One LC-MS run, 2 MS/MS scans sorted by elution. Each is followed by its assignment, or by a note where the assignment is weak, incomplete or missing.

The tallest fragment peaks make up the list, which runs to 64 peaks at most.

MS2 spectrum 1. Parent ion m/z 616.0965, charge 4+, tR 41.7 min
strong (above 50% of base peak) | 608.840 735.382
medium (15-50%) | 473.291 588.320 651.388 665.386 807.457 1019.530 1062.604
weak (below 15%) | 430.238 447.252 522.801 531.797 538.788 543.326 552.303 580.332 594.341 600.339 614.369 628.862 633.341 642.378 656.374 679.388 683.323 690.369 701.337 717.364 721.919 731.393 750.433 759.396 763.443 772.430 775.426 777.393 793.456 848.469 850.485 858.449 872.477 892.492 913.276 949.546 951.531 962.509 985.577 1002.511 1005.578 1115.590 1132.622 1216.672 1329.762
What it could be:
- THKPLSVELGPGILGNIFDGIQR - 99%
Formula: C111H181N31O32; Mass error: +3.2 ppm; Precursor neutral mass: 2460.357 Da
Peak assignments: 473.291: y4 | 522.801: b10-H2O²⁺ | 531.797: b10²⁺ | 580.332: b11²⁺ | 588.320: y5 | 608.840: b12²⁺ | 656.374: b13-H2O²⁺ | 665.386: b13²⁺ | 717.364: y6-H2O | 721.919: b14²⁺ | 735.382: y6 | 750.433: b15²⁺ | 763.443: b7 | 807.457: b16²⁺ | 848.469: y7 | 892.492: b8 | 962.509: y8 | 1002.511: y9-NH3 | 1005.578: b9 | 1019.530: y9 | 1062.604: b10 | 1115.590: y10-NH3 | 1132.622: y10 | 1216.672: b12 | 1329.762: b13

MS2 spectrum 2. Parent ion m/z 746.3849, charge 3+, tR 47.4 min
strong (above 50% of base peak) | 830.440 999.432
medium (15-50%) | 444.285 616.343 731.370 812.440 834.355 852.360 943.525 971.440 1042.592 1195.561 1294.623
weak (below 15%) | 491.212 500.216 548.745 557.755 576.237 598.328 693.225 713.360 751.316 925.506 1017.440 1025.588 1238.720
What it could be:
- M[Oxidation]PTFFE[Dehydrated]TFPVVLVDGDGIVR - 25%
- M[Oxidation]PT[Dehydrated]FFETFPVVLVDGDGIVR - 10%
The peaks do not settle the modification site.
Precursor neutral mass: 2236.133 Da
Peak assignments, assuming the first: 598.328: y6-H2O | 616.343: y6 | 713.360: y7-H2O | 731.370: y7 | 751.316: b6 | 830.440: y8 | 834.355: b7-H2O | 852.360: b7 | 925.506: y9-H2O | 943.525: y9 | 971.440: a8 | 999.432: b8 | 1042.592: y10 | 1195.561: b10 | 1238.720: y12 | 1294.623: b11

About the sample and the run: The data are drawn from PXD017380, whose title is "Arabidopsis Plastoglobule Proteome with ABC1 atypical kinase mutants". The sample is from Arabidopsis thaliana. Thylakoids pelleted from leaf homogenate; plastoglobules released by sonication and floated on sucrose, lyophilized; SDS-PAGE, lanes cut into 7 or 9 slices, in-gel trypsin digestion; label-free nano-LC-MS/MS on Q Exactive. Conditions of this sample: strain: Col-0; time: 2.5 weeks growth; medium: soil, 16 hour photoperiod. Proteolytic enzyme: trypsin. What were the spectra measured on? Q Exactive.